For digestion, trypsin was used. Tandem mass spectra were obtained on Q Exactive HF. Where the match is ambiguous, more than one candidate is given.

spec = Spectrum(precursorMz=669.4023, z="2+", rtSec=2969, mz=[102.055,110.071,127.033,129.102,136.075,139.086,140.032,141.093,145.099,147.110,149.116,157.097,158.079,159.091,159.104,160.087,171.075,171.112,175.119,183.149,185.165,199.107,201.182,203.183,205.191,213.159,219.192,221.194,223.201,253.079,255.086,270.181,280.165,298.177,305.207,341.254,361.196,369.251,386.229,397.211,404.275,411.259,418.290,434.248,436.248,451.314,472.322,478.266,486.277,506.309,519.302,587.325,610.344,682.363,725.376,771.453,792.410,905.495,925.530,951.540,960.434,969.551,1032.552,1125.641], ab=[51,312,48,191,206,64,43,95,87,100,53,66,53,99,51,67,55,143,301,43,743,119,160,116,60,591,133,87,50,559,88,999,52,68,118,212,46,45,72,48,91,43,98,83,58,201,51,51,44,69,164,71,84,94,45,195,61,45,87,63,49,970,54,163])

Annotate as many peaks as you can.
* 175.119 = y1 +R
* 361.196 = y2 +W
* 771.453 = y6
* 386.229 = y6++
* 969.551 = y8 +PT
* 1125.641 = y10 +GV
* 213.159 = b2 +VI
* 270.181 = b3 +G
* 369.251 = b4 +V
* 951.540 = y8-H2O
* 185.165 = a2
* 341.254 = a4
* 129.102 = int GV-CO
* 157.097 = int GV
* 171.112 = int IG
* 199.107 = int PT
* 280.165 = int VPT-H2O
* 298.177 = int VPT
* 397.211 = int PTPT
* 411.259 = int PTVI
* 159.091 = W immonium

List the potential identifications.
VIGVPTPTVIWR
Chance of being right: 0.99

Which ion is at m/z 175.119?
m/z 175.119, ion y1, the last residue (R), charge 1+.

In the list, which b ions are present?
b2, b3 and b4.

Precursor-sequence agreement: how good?
m/z calculated: 669.4006. Resulting error: +2.5 ppm.

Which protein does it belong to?
Basement membrane-specific heparan sulfate proteoglycan core protein (C7M84_024880, A0A3R7MHL2), residues 233 to 244.